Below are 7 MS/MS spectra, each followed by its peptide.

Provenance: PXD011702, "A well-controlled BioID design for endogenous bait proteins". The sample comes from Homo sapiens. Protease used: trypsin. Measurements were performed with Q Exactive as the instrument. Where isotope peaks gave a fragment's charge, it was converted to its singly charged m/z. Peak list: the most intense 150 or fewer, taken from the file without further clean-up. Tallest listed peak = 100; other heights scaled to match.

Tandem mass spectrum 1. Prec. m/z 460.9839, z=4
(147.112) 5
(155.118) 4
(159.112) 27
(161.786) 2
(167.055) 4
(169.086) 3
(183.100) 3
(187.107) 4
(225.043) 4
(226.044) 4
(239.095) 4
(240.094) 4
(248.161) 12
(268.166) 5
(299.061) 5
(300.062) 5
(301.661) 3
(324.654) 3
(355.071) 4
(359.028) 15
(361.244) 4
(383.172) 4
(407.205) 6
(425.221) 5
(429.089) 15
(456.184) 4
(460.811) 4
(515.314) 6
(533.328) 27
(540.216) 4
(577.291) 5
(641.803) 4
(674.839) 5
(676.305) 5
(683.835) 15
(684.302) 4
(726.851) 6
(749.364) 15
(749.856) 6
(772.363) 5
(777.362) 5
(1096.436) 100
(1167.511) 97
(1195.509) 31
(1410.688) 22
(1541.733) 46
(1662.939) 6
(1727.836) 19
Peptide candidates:
1) ISVMGGEQAANVLATITK + a calcium ion in place of two protons (+37.947 Da) (site open): good, 90%
Annotation: 147.112 y1; 248.161 y2; 361.244 y3; 533.328 y5; 1410.688 y14; 1541.733 y15; 1727.836 y17; 1096.436 b11; 1195.509 b12; 515.314 y5-H2O; 1167.511 a12; 159.112 internal SV-CO; 187.107 internal SV

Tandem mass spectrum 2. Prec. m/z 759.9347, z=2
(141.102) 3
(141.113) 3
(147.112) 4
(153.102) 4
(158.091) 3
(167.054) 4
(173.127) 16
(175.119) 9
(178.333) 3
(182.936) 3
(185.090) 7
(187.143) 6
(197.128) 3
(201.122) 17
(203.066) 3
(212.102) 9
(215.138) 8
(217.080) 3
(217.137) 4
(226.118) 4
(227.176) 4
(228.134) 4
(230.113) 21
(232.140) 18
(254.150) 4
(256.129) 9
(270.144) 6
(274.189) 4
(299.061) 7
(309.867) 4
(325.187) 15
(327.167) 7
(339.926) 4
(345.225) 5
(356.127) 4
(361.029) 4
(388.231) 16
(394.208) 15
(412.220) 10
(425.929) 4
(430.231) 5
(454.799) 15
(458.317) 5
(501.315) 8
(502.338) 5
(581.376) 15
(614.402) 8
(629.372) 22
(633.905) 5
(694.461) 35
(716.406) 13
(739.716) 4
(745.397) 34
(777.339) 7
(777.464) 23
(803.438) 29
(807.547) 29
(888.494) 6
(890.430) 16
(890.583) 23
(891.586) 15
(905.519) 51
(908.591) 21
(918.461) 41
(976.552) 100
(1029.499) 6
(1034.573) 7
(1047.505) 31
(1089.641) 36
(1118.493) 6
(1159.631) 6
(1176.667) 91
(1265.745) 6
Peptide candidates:
1) AASISLAQYLINVR: firm, 99%
Modified residues: none
Bonds covered: 11 of 13
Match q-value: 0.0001
Peptide ends: one end was not made by the enzyme
Stretches of unproven order: A1-S3
Annotation: 175.119 y1; 274.189 y2; 388.231 y3; 501.315 y4; 614.402 y5; 777.464 y6; 905.519 y7; 976.552 y8; 1089.641 y9; 1176.667 y10; 230.113 b3; 430.231 b5; 158.091 y1-NH3; 888.494 y7-NH3; 1159.631 y10-NH3; 212.102 b3-H2O; 325.187 b4-H2O; 412.220 b5-H2O; 173.127 internal SI-CO; 201.122 internal SI; 227.176 internal LI; 228.134 internal IN

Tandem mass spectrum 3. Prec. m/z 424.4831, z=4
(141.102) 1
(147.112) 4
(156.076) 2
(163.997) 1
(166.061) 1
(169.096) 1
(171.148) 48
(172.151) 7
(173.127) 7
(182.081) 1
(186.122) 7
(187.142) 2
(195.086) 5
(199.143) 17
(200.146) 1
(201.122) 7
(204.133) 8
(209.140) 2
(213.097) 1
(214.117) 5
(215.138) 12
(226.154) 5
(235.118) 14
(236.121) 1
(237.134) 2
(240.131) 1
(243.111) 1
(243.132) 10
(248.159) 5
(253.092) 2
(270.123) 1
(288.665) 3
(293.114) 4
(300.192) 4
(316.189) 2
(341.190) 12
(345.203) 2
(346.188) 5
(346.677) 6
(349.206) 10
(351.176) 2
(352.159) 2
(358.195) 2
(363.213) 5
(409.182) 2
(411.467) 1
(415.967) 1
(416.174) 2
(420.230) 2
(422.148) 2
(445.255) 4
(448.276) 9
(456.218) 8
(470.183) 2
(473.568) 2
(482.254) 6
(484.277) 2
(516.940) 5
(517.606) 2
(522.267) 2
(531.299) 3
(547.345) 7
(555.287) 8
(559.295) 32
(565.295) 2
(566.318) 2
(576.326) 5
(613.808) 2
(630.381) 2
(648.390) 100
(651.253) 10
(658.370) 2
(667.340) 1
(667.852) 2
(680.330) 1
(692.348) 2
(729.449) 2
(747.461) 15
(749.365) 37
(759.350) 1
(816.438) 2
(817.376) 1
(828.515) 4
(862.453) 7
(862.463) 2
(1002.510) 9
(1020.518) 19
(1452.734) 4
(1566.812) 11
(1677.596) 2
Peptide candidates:
1) KPHVNVGTIGHVDHGK: firm, 99%
Modified residues: none
Bonds covered: 14 of 15
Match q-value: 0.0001
Peptide ends: one end was not made by the enzyme
Stretches of unproven order: V4-N5
Annotation: 147.112 y1; 204.133 y2; 341.190 y3; 456.218 y4; 555.287 y5; 692.348 y6; 346.677 y6^2; 749.365 y7; 862.453 y8; 482.254 y9^2; 1020.518 y10; 1566.812 y15; 226.154 b2; 363.213 b3; 576.326 b5; 288.665 b5^2; 316.189 b9^3; 516.940 b15^3; 186.122 y2-H2O; 1002.510 y10-H2O; 1452.734 y14-NH3; 345.203 b3-H2O; 346.188 b3-NH3; 445.255 b4-NH3; 559.295 b5-NH3; 658.370 b6-NH3; 358.195 b7-NH3^2; 816.438 b8-NH3; 420.230 precursor-NH3^4; 351.176 internal HVN; 352.159 internal HVD; 409.182 internal GHVD

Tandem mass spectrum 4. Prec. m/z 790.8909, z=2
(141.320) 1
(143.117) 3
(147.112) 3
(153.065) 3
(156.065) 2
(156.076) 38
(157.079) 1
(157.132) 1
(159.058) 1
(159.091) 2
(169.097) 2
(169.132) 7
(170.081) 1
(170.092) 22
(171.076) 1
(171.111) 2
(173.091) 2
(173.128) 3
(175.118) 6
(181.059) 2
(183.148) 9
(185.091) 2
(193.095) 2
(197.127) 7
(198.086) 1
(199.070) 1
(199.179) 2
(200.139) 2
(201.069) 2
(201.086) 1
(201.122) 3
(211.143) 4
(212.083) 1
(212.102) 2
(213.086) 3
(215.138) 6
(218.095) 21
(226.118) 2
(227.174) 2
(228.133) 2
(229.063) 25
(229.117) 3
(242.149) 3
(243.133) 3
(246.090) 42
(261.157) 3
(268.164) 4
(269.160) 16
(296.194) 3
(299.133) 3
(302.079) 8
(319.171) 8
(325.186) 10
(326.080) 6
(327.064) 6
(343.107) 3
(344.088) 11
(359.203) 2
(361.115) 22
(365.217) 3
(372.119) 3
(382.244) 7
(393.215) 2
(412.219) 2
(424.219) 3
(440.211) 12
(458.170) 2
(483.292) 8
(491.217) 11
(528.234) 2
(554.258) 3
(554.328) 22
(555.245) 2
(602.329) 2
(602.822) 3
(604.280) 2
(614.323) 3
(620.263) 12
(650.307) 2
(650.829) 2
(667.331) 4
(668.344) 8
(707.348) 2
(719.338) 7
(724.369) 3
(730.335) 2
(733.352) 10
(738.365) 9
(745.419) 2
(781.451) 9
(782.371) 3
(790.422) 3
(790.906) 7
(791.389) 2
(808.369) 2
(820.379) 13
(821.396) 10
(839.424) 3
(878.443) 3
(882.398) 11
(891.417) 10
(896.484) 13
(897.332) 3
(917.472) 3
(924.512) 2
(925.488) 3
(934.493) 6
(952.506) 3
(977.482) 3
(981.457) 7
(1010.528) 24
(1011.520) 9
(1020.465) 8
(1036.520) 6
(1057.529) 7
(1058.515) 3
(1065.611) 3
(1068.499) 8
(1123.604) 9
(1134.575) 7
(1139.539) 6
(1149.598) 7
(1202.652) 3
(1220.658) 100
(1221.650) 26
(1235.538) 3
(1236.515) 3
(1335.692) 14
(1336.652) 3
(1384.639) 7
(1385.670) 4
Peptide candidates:
1) NMDPLNDNIATLLH: firm, 99%
Modified residues: none
Bonds covered: 11 of 13
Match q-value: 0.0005
Peptide ends: one end was not made by the enzyme
Stretches of unproven order: N1-M2, N8-I9
Annotation: 156.076 y1; 269.160 y2; 382.244 y3; 483.292 y4; 554.328 y5; 781.451 y7; 896.484 y8; 1010.528 y9; 1123.604 y10; 1220.658 y11; 1335.692 y12; 668.344 y12^2; 246.090 b2; 361.115 b3; 458.170 b4; 1202.652 y11-H2O; 602.329 y11-NH3^2; 229.063 b2-NH3; 343.107 b3-H2O; 344.088 b3-NH3; 897.332 b8-NH3; 218.095 a2; 782.371 precursor-NH3^2; 173.091 internal AT; 183.148 internal PL-CO; 185.091 internal DP-CO; 197.127 internal TL-H2O; 199.179 internal LL-CO; 200.139 internal LN-CO; 211.143 internal PL; 213.086 internal DP; 215.138 internal TL; 227.174 internal LL; 228.133 internal LN; 325.186 internal PLN; 440.211 internal DPLN; 554.258 internal PLNDN; 157.079 y1 13C

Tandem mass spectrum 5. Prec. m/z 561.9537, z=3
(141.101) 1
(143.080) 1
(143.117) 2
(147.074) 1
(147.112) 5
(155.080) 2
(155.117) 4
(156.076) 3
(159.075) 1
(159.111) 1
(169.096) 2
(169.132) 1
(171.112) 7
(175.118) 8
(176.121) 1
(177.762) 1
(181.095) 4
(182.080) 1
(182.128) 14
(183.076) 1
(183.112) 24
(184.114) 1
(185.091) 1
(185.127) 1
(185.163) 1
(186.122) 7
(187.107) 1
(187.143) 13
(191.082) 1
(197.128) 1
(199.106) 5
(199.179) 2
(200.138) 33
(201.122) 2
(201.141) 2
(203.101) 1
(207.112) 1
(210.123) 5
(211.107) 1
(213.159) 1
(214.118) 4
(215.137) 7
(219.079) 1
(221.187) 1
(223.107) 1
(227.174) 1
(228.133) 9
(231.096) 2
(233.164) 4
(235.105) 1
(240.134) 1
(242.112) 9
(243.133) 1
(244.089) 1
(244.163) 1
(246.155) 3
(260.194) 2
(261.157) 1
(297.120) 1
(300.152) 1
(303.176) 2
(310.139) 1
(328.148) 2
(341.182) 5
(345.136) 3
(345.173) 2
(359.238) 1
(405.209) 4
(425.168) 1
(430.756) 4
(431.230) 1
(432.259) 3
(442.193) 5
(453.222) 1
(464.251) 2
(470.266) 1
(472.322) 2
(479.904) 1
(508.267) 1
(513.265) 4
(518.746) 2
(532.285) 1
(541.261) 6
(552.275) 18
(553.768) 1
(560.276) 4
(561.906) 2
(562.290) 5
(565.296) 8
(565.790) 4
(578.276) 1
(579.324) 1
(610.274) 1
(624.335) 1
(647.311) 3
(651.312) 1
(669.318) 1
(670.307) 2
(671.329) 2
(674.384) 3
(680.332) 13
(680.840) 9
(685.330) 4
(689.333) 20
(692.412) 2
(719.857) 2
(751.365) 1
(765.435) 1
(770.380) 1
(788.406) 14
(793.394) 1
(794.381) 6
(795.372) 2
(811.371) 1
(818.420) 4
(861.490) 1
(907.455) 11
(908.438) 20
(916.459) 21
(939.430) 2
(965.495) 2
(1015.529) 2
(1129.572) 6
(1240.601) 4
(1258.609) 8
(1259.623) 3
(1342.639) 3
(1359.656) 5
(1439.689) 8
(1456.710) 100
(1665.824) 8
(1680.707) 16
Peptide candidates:
1) QVPTENVQVHFTER: firm, 99%
Modified residues: none
Bonds covered: 11 of 13
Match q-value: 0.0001
Peptide ends: one end was not made by the enzyme
Stretches of unproven order: Q1-V2, T12-E13
Annotation: 175.118 y1; 405.209 y3; 552.275 y4; 689.333 y5; 345.173 y5^2; 788.406 y6; 916.459 y7; 1015.529 y8; 508.267 y8^2; 1129.572 y9; 1258.609 y10; 1359.656 y11; 680.332 y11^2; 1456.710 y12; 228.133 b2; 669.318 b6; 671.329 y5-H2O; 1240.601 y10-H2O; 1342.639 y11-NH3; 1439.689 y12-NH3; 719.857 y12-H2O^2; 210.123 b2-H2O; 211.107 b2-NH3; 651.312 b6-H2O; 751.365 b7-NH3; 200.138 a2; 169.132 internal VP-CO; 171.112 internal PT-CO; 181.095 internal PT-H2O; 186.122 internal NV-CO; 197.128 internal VP; 199.106 internal PT; 203.101 internal TE-CO; 214.118 internal NV; 231.096 internal TE; 310.139 internal PTE-H2O; 328.148 internal PTE; 345.136 internal TEN; 442.193 internal PTEN; 541.261 internal PTENV; 176.121 y1 13C; 201.141 a2 13C; 680.840 y11^2 13C; 1259.623 y10 13C

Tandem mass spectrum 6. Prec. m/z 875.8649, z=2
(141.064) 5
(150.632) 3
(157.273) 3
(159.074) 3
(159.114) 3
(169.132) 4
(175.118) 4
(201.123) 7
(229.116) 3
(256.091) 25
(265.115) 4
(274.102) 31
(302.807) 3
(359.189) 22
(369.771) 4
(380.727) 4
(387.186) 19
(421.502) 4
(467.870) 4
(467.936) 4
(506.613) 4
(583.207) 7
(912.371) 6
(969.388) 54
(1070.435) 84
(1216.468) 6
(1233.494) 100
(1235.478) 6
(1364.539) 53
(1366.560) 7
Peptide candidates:
1) GTDIMYTGTLDC[Cysteinyl]WR: good, 85%
2) something else: speculative, 15%
Modified residues: cysteinylation on C12
Bonds covered: 9 of 13
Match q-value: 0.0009
Stretches of unproven order: G1-T2, T9-D11, C12-W13
Annotation: 175.118 y1; 583.207 y3; 912.371 y6; 969.388 y7; 1070.435 y8; 1233.494 y9; 1364.539 y10; 159.074 b2; 274.102 b3; 387.186 b4; 1216.468 y9-NH3; 141.064 b2-H2O; 256.091 b3-H2O; 359.189 a4; 201.123 internal DI-CO; 229.116 internal DI; 265.115 internal YT

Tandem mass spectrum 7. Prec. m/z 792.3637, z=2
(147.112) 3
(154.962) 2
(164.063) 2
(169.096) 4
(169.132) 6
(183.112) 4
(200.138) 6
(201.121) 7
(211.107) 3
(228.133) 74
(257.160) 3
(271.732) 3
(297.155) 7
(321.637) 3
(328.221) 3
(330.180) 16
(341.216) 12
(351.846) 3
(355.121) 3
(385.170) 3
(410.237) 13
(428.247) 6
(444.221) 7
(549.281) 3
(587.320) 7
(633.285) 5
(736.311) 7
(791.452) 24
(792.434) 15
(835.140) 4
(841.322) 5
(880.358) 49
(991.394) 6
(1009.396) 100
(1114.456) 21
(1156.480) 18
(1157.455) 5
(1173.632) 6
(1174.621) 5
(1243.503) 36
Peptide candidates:
1) LNISFPATGC[Glutathione]QK: good, 85%
2) something else: speculative, 15%
Modified residues: glutathionylation on C10
Bonds covered: 6 of 11
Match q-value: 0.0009
Stretches of unproven order: L1-N2, P6-A7, T8-Q11
Annotation: 147.112 y1; 841.322 y5; 1009.396 y7; 1156.480 y8; 1243.503 y9; 228.133 b2; 341.216 b3; 428.247 b4; 257.160 y2-H2O; 991.394 y7-H2O; 211.107 b2-NH3; 410.237 b4-H2O; 200.138 a2; 169.096 internal PA; 183.112 internal IS-H2O; 201.121 internal IS